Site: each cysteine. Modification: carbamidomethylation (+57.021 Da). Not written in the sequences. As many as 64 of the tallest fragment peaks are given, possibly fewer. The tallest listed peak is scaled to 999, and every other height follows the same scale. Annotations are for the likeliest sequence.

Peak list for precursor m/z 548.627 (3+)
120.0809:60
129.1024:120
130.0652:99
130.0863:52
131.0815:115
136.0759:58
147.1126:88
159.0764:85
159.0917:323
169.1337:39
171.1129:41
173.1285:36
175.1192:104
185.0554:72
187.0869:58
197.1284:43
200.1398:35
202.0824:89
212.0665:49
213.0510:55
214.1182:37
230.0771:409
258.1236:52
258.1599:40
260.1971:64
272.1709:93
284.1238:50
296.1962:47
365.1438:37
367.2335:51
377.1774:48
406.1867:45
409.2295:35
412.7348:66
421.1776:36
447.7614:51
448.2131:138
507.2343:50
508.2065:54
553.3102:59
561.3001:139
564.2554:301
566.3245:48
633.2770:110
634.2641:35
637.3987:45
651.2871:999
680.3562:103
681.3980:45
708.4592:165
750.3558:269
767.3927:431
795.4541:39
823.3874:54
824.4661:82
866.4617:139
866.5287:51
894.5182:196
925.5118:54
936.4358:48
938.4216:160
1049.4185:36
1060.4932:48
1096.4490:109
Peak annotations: 159.0917: immonium W, 175.1192: y1, 214.1182: b2, 296.1962: int PVV, 367.2335: int PVVA, 406.1867: y3, 447.7614: b8++, 507.2343: y4, 553.3102: int PVVAW, 564.2554: y5, 633.2770: y6-H2O, 634.2641: y6-NH3, 637.3987: b6, 651.2871: y6, 750.3558: y7, 866.5287: a8, 894.5182: b8, 936.4358: y8
Interpretation: VNKPVVAWVSGTCAR
Reliability: 99%
Molecular formula: C72H118N22O20S; Share of listed intensity explained: 42%; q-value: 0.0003; Measured neutral mass: 1642.859 Da; Order taken from the database: V1-N2, K3-V6, C13-A14

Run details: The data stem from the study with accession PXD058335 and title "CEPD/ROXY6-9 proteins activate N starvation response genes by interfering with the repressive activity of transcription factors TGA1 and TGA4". The sample comes from Arabidopsis thaliana. Experimental condition: strain: Col-0; material: root; treatment: biotin 150 µM, 1 h; extract: streptavidin pull-down of biotinylated proteins. Proteins were subjected to digestion with trypsin. For these measurements the instrument was Q Exactive HF. Where isotope peaks gave a fragment's charge, it was converted to its singly charged m/z.